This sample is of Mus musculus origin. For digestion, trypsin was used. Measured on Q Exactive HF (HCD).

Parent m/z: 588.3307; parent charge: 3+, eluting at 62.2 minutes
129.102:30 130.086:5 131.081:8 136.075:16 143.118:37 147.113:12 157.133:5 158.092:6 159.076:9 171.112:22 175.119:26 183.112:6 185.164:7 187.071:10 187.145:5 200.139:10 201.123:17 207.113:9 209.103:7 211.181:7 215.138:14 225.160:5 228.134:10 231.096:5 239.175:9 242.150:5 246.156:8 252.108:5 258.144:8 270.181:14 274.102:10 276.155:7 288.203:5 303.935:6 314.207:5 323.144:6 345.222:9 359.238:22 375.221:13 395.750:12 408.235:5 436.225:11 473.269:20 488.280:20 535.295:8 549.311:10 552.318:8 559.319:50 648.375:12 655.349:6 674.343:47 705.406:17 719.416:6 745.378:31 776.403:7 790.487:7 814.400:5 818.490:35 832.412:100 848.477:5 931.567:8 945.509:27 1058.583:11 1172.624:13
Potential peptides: {"GLVIAHNLLSADAELAR": 0.99}
Modified residues: none; Theoretical neutral mass: 1761.9737 Da; Precursor mass error: -2.0 ppm; Cleavages seen: 14 of 16; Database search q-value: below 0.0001; Residues the ladder does not order: G1-L2, I4-A5
Assigned peaks:
internal SA-CO: 131.081
a2: 143.118
y1-NH3: 158.092
internal SA: 159.076
b2: 171.112
y1: 175.119
internal LS-H2O: 183.112
internal AD: 187.071
internal NL-CO: 200.139
internal LS: 201.123
internal AH: 209.103
internal NL: 228.134
y2: 246.156
internal HN: 252.108
b3: 270.181
internal SAD: 274.102
internal LLS: 314.207
internal AHN: 323.144
y3: 359.238
y4: 488.280
y5: 559.319
y12(2+): 655.349
y6: 674.343
b7: 705.406
y7: 745.378
a8: 790.487
y8-H2O: 814.400
b8: 818.490
y8: 832.412
b9: 931.567
y9: 945.509
y10: 1058.583
y11: 1172.624